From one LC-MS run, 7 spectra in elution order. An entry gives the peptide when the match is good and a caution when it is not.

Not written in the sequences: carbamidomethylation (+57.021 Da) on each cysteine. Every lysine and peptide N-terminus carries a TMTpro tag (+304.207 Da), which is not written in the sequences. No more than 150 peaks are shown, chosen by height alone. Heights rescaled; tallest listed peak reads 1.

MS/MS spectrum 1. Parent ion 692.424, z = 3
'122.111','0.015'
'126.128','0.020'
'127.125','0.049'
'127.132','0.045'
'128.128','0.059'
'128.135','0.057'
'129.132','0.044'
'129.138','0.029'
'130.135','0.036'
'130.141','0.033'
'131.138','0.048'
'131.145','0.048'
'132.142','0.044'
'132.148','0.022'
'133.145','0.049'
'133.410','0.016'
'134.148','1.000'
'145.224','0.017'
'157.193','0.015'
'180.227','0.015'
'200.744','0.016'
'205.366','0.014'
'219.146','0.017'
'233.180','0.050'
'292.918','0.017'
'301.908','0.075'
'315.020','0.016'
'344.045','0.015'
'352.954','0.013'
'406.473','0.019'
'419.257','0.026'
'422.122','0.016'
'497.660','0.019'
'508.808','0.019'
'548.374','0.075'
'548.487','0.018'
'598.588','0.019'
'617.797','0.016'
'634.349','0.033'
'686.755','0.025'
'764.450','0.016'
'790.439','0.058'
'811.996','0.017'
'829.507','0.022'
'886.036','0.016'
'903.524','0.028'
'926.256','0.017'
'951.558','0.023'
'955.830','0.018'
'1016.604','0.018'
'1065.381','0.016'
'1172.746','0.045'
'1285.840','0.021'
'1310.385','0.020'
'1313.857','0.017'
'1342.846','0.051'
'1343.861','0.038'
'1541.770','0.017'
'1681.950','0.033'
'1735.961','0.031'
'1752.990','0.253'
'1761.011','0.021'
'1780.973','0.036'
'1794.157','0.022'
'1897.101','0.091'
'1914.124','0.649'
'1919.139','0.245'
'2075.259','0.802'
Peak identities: 548.37 = y2 | 1172.75 = y7 | 1285.84 = y8 | 1342.85 = y9 | 419.26 = b1 | 634.35 = b3 | 790.44 = b5 | 903.52 = b6 | 1016.60 = b7 | 764.45 = b11++ | 686.76 = precursor-NH3+++ | 2075.26 = precursor | 126.13 = reporter ion | 127.13 = reporter ion | 127.13 = reporter ion | 128.13 = reporter ion | 128.14 = reporter ion | 129.13 = reporter ion | 129.14 = reporter ion | 130.14 = reporter ion | 130.14 = reporter ion | 131.14 = reporter ion | 131.15 = reporter ion | 132.14 = reporter ion | 132.15 = reporter ion | 133.15 = reporter ion | 134.15 = reporter ion | 1343.86 = y9 isotope
Peptide call: NNTVGLIQLNRPK - high
Explained intensity: 58%; Backbone bonds with an ion: 7 of 12; Residues the ladder does not order: N2-T3, Q8-R11, P12-K13

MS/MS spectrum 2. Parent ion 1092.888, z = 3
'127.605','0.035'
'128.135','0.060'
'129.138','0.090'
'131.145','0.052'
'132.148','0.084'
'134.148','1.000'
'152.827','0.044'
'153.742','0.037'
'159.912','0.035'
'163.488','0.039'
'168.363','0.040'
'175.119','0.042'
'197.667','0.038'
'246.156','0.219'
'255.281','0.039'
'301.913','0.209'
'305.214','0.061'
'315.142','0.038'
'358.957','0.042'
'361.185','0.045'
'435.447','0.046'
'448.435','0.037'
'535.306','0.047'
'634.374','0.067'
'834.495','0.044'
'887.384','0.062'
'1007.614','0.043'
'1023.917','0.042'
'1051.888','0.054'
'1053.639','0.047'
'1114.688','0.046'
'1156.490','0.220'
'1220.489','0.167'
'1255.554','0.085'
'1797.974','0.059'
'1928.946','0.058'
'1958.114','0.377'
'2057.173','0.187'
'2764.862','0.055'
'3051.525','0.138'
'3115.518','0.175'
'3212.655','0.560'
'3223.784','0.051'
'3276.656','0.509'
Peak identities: 175.12 = y1 | 246.16 = y2 | 361.19 = y3 | 1220.49 = y11 | 535.31 = b2 | 634.37 = b3 | 834.50 = b5 | 1958.11 = b12 | 2057.17 = b13 | 887.38 = y8-CH4SO | 1156.49 = y11-CH4SO | 1255.55 = y12-CH4SO | 3276.66 = precursor | 305.21 = whole tag | 128.14 = reporter ion | 129.14 = reporter ion | 131.15 = reporter ion | 132.15 = reporter ion | 134.15 = reporter ion
Peptide call: TEVSLTLTNKFDVPGDENAEM(ox)DAR - high
Explained intensity: 63%; Backbone bonds with an ion: 8 of 23; Residues the ladder does not order: T1-E2, S4-L5, T6-D12, P14-M21

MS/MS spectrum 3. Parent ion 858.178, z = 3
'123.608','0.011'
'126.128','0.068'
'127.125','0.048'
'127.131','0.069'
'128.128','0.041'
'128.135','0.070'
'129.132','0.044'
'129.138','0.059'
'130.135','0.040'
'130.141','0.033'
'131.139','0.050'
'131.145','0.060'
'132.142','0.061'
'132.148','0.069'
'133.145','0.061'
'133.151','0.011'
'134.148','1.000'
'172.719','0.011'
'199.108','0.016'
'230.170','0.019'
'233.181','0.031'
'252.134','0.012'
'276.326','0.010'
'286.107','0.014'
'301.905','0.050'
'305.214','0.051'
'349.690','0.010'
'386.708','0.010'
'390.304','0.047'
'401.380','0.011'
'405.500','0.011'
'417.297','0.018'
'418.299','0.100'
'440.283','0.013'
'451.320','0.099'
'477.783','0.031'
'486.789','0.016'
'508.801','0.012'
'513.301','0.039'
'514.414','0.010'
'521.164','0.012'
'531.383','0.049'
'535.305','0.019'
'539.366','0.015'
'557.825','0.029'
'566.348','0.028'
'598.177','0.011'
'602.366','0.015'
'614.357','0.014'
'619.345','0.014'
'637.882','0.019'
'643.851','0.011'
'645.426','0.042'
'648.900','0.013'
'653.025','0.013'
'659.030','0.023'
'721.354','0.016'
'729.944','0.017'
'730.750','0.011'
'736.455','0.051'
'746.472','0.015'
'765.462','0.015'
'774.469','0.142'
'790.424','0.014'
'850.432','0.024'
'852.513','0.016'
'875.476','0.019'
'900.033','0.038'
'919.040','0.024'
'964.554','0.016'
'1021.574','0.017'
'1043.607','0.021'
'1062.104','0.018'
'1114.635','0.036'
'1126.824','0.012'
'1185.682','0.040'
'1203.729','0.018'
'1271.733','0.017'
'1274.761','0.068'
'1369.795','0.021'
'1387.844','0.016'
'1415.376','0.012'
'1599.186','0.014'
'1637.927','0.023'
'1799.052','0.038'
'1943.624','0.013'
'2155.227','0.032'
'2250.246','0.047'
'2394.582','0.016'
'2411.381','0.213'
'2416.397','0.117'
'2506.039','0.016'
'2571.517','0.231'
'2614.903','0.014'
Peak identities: 451.32 = y1 | 566.35 = y2 | 1274.76 = y5 | 637.88 = y5++ | 1387.84 = y6 | 1799.05 = y10 | 900.03 = y10++ | 2155.23 = y14 | 418.30 = b1 | 774.47 = b5 | 1185.68 = b9 | 390.30 = a1 | 746.47 = a5 | 852.51 = precursor-NH3+++ | 305.21 = whole tag | 126.13 = reporter ion | 127.13 = reporter ion | 127.13 = reporter ion | 128.13 = reporter ion | 128.14 = reporter ion | 129.13 = reporter ion | 129.14 = reporter ion | 130.14 = reporter ion | 130.14 = reporter ion | 131.14 = reporter ion | 131.15 = reporter ion | 132.14 = reporter ion | 132.15 = reporter ion | 133.15 = reporter ion | 133.15 = reporter ion | 134.15 = reporter ion
Peptide call: LAGEVARSPLKEFDK - moderate; LAGVEARSPLKEFDK - very low

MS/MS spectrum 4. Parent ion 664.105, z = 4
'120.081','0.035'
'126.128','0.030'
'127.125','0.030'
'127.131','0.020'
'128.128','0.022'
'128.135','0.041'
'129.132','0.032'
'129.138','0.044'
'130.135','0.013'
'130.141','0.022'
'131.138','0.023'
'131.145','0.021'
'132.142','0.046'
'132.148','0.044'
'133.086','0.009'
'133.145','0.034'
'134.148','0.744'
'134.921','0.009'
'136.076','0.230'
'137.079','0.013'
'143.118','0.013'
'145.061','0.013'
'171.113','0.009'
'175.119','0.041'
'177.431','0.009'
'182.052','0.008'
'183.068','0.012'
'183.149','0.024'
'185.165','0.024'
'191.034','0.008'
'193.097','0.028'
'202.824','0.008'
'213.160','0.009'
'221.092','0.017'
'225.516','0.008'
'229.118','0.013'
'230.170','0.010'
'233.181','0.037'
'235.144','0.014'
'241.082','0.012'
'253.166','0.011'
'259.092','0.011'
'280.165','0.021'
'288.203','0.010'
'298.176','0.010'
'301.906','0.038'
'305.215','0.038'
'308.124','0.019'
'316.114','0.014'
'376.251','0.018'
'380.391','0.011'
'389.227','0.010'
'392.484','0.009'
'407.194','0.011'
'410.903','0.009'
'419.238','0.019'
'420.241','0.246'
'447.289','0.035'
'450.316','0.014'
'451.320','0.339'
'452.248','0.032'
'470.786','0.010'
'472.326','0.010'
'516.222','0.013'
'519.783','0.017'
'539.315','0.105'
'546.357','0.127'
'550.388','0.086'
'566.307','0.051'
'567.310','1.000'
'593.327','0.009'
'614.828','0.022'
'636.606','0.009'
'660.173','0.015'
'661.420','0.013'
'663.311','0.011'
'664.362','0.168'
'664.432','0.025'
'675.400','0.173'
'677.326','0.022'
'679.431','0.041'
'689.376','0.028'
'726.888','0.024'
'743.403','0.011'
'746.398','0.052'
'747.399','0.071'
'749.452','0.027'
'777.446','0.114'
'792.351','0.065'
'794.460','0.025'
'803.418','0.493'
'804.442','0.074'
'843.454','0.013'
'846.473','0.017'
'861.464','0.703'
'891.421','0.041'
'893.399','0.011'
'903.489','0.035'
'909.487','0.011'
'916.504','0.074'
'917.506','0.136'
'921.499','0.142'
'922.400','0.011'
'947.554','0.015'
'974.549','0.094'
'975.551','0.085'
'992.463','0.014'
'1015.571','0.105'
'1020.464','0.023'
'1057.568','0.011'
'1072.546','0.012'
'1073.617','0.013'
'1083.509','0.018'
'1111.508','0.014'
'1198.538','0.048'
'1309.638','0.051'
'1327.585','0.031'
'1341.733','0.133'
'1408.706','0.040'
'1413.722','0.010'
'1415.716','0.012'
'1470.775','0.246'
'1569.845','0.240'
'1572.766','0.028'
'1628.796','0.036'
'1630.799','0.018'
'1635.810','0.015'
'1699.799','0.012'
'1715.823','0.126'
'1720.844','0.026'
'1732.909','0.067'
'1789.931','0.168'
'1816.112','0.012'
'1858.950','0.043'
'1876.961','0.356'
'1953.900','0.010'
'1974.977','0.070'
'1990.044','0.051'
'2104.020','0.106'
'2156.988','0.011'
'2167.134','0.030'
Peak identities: 451.32 = y1 | 550.39 = y2 | 679.43 = y3 | 794.46 = y4 | 909.49 = y5 | 1072.55 = y6 | 614.83 = y7++ | 1341.73 = y8 | 1470.78 = y9 | 1569.85 = y10 | 1732.91 = y11 | 1789.93 = y12 | 1876.96 = y13 | 1990.04 = y14 | 420.24 = b1 | 567.31 = b2 | 777.45 = b4 | 921.50 = b6 | 1974.98 = b14 | 2104.02 = b15 | 661.42 = y3-H2O | 726.89 = y9-H2O++ | 1858.95 = y13-H2O | 846.47 = b5-H2O | 903.49 = b6-H2O | 539.32 = a2 | 749.45 = a4 | 145.06 = internal SG | 193.10 = internal GY-CO | 221.09 = internal GY | 229.12 = internal VE | 280.17 = internal PLS-H2O | 298.18 = internal PLS | 308.12 = internal SGY | 407.19 = internal SGYV | 120.08 = immonium F | 136.08 = immonium Y | 305.22 = whole tag | 126.13 = reporter ion | 127.13 = reporter ion | 127.13 = reporter ion | 128.13 = reporter ion | 128.14 = reporter ion | 129.13 = reporter ion | 129.14 = reporter ion | 130.14 = reporter ion | 130.14 = reporter ion | 131.14 = reporter ion | 131.15 = reporter ion | 132.14 = reporter ion | 132.15 = reporter ion | 133.15 = reporter ion | 134.15 = reporter ion | 137.08 = immonium Y isotope
Peptide call: DFPLSGYVELRYDDEVK - very high
Explained intensity: 58%; Backbone bonds with an ion: 16 of 16; Residues the ladder does not order: none

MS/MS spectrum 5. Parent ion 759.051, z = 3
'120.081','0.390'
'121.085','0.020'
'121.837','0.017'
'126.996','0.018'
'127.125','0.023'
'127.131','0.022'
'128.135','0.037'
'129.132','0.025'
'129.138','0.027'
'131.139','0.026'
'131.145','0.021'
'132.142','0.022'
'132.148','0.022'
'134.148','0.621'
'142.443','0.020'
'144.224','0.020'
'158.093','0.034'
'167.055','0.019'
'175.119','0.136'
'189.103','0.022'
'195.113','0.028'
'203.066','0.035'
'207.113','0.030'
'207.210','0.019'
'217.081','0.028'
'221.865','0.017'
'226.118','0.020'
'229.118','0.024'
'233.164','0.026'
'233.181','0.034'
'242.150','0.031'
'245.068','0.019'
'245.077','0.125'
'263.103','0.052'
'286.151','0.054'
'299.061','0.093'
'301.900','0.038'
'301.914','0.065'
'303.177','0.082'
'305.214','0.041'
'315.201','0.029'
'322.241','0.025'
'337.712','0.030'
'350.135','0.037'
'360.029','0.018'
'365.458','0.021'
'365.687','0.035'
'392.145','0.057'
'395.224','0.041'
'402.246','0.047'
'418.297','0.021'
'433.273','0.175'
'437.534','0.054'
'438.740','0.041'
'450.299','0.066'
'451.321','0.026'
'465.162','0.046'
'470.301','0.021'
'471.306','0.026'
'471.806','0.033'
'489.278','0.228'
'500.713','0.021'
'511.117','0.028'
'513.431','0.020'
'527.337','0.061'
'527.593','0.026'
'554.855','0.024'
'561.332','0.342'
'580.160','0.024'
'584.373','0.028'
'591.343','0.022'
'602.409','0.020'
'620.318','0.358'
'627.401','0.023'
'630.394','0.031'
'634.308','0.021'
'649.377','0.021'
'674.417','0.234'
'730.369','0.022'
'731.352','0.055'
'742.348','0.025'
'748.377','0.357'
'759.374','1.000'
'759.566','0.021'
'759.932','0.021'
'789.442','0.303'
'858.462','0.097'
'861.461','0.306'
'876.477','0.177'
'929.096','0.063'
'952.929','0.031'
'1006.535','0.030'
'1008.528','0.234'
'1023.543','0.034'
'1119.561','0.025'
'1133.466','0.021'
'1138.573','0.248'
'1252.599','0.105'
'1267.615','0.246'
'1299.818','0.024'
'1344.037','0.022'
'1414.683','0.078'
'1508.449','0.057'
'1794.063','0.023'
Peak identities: 175.12 = y1 | 303.18 = y2 | 402.25 = y3 | 489.28 = y4 | 620.32 = y5 | 748.38 = y6 | 861.46 = y7 | 1008.53 = y8 | 1252.60 = y10 | 433.27 = b1 | 561.33 = b2 | 674.42 = b3 | 789.44 = b4 | 876.48 = b5 | 1023.54 = b6 | 1138.57 = b7 | 1267.62 = b8 | 1414.68 = b9 | 158.09 = y1-NH3 | 286.15 = y2-NH3 | 730.37 = y6-H2O | 731.35 = y6-NH3 | 365.69 = y6-H2O++ | 1119.56 = y9-H2O | 858.46 = b5-H2O | 203.07 = internal DS | 217.08 = internal DE-CO | 229.12 = internal LD | 242.15 = internal QL | 245.08 = internal DE | 263.10 = internal FD | 350.14 = internal DSF | 392.15 = internal FDE | 465.16 = internal DSFD | 120.08 = immonium F | 305.21 = whole tag | 127.13 = reporter ion | 127.13 = reporter ion | 128.14 = reporter ion | 129.13 = reporter ion | 129.14 = reporter ion | 131.14 = reporter ion | 131.15 = reporter ion | 132.14 = reporter ion | 132.15 = reporter ion | 134.15 = reporter ion | 121.09 = immonium F isotope
Peptide call: QQLDSFDEFIQMSVQR - very high
Explained intensity: 68%; Backbone bonds with an ion: 15 of 15; Residues the ladder does not order: none

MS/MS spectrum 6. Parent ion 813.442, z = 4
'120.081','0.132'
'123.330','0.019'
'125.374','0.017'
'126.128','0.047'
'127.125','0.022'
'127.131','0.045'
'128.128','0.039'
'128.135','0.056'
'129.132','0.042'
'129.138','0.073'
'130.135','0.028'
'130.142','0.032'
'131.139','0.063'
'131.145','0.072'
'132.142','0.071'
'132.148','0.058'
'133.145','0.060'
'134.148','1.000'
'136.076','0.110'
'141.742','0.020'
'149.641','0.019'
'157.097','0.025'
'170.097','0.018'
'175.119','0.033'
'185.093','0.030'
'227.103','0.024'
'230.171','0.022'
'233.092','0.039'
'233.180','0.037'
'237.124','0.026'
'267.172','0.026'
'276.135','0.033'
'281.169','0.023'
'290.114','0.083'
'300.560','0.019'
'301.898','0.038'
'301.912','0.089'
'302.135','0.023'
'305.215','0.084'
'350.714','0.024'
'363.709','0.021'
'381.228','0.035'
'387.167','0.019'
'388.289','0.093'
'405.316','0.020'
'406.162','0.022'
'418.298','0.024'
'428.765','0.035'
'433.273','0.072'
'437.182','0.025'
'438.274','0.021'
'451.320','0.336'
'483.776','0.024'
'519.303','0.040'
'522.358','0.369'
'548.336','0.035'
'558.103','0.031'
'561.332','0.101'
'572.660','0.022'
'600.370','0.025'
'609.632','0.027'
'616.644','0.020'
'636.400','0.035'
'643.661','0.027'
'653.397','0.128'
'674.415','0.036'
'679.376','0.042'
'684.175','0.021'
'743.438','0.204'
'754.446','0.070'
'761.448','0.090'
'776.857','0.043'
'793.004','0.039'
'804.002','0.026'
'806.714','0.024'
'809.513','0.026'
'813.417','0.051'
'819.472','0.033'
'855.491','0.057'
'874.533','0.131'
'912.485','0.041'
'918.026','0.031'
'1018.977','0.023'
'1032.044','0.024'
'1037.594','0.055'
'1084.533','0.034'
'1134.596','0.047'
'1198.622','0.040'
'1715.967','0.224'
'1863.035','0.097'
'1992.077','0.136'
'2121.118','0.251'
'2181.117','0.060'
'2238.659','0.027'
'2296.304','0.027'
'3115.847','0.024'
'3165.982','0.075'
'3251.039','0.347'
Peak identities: 451.32 = y1 | 522.36 = y2 | 653.40 = y3 | 754.45 = y4 | 855.49 = y5 | 433.27 = b1 | 561.33 = b2 | 674.42 = b3 | 761.45 = b4 | 874.53 = b5 | 1037.59 = b6 | 1715.97 = b9 | 1863.04 = b10 | 1992.08 = b11 | 2121.12 = b12 | 1134.60 = b13++ | 1198.62 = b14++ | 743.44 = b4-H2O | 276.14 = internal FQ | 406.16 = internal FEE | 548.34 = internal DK | 679.38 = internal MDK | 120.08 = immonium F | 136.08 = immonium Y | 305.22 = whole tag | 126.13 = reporter ion | 127.13 = reporter ion | 127.13 = reporter ion | 128.13 = reporter ion | 128.14 = reporter ion | 129.13 = reporter ion | 129.14 = reporter ion | 130.14 = reporter ion | 130.14 = reporter ion | 131.14 = reporter ion | 131.15 = reporter ion | 132.14 = reporter ion | 132.15 = reporter ion | 133.15 = reporter ion | 134.15 = reporter ion
Peptide call: QQLSLYMDKFEEFQTTMAK - very high
Explained intensity: 68%; Backbone bonds with an ion: 16 of 18; Residues the ladder does not order: M7-K9

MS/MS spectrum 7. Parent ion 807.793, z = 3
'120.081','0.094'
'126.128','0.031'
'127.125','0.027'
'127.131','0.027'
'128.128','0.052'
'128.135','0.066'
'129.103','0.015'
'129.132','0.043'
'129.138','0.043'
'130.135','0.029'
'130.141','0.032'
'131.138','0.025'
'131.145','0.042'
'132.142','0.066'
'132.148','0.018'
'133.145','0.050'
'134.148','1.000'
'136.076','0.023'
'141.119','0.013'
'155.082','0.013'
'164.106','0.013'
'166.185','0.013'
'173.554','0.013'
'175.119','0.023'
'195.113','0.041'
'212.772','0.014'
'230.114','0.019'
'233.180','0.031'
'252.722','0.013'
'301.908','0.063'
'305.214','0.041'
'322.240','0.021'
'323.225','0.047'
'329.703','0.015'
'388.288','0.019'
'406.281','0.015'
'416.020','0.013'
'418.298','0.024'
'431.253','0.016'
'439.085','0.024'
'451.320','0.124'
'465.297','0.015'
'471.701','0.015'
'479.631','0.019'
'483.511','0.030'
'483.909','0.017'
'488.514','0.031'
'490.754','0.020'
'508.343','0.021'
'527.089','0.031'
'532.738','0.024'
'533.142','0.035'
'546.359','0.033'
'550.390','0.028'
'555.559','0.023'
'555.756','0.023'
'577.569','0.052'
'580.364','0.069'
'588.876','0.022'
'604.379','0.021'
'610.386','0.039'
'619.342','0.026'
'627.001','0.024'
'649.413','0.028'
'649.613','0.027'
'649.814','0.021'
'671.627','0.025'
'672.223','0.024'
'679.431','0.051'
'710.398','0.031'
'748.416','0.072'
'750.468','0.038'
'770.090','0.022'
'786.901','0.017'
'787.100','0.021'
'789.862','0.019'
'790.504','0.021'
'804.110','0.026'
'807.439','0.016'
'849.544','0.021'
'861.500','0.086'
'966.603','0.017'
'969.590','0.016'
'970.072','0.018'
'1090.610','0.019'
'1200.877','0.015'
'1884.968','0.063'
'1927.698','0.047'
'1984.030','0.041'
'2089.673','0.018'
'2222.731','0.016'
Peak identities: 451.32 = y1 | 580.36 = y2 | 679.43 = y3 | 750.47 = y4 | 849.54 = y5 | 748.42 = b4 | 861.50 = b5 | 1090.61 = b7 | 120.08 = immonium F | 305.21 = whole tag | 126.13 = reporter ion | 127.13 = reporter ion | 127.13 = reporter ion | 128.13 = reporter ion | 128.14 = reporter ion | 129.13 = reporter ion | 129.14 = reporter ion | 130.14 = reporter ion | 130.14 = reporter ion | 131.14 = reporter ion | 131.15 = reporter ion | 132.14 = reporter ion | 132.15 = reporter ion | 133.15 = reporter ion | 134.15 = reporter ion
Peptide call: ENSLITQFTSFVAVEK - very high
Explained intensity: 58%; Backbone bonds with an ion: 8 of 15; Residues the ladder does not order: E1-L4, T6-Q7, F8-F11

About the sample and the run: The proteins had been digested by trypsin. Instrument for these spectra: Q Exactive HF-X.